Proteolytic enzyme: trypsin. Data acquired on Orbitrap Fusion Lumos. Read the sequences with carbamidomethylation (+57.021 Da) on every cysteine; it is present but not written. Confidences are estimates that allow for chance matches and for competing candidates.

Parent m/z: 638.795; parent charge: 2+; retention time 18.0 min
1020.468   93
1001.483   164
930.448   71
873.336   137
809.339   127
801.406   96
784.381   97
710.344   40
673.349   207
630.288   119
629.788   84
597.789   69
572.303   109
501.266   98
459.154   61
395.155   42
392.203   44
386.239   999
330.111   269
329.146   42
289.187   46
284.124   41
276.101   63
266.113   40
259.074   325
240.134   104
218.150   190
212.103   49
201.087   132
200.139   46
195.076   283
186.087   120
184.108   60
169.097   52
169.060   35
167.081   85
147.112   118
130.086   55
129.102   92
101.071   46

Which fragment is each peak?
147.112 is y1, 218.150 is y2, 289.187 is y3, 386.239 is y4, 501.266 is y5, 572.303 is y6, 673.349 is y7, 801.406 is y8, 930.448 is y9, 1001.483 is y10, 276.101 is b2, 129.102 is y1-H2O, 130.086 is y1-NH3, 200.139 is y2-H2O, 784.381 is y8-NH3, 392.203 is y8-H2O++, 212.103 is b2-CH4SO, 259.074 is b2-NH3, 330.111 is b3-NH3, 459.154 is b4-NH3, 873.336 is b8-H2O, 101.071 is a1, 629.788 is p-H2O++, 169.097 is internal PA, 201.087 is internal AE, 240.134 is internal PAA, 284.124 is internal ADP, 329.146 is internal AEQ, 630.288 is p-H2O++ iso1

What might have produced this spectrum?
QM(ox)AEQTADPAAK - confident, 99%

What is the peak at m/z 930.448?
The peak at m/z 930.448 is assigned to y9, which represents the last 9 residues (EQTADPAAK), charge 1+.

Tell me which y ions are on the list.
y1, y2, y3, y4, y5, y6, y7, y8, y9 and y10.

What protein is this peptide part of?
Outer membrane protein beta-barrel domain-containing protein (CTM59_11405, A0A2M8TIR3), residues 264 to 275 (other genes whose proteins hold it: 1).

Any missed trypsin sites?
No missed cleavages.